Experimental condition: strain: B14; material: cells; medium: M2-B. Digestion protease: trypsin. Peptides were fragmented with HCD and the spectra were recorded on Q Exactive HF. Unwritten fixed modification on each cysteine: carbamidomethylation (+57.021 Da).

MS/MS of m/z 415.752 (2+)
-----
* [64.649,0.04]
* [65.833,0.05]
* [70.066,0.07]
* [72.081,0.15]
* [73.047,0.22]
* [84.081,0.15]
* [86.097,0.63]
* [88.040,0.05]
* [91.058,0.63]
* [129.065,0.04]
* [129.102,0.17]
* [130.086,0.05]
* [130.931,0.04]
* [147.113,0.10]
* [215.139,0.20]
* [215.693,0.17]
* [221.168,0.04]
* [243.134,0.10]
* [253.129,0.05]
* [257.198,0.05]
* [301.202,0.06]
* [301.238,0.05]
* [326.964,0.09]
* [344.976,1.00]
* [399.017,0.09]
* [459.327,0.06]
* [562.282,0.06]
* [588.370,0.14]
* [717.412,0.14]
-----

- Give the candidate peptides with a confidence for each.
  IEEALKK - fairly confident

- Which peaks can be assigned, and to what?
  147.113 [y1] | 459.327 [y4] | 588.370 [y5] | 717.412 [y6] | 243.134 [b2] | 129.102 [y1-18] | 130.086 [y1-17] | 257.198 [y2-18] | 215.139 [a2] | 84.081 [immonium K-17] | 86.097 [immonium L/I]

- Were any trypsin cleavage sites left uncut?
  Missed sites: 1, after K6.

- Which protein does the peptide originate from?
  Putative lipoprotein (PBR_1964, D8DWD4), residues 162 to 168.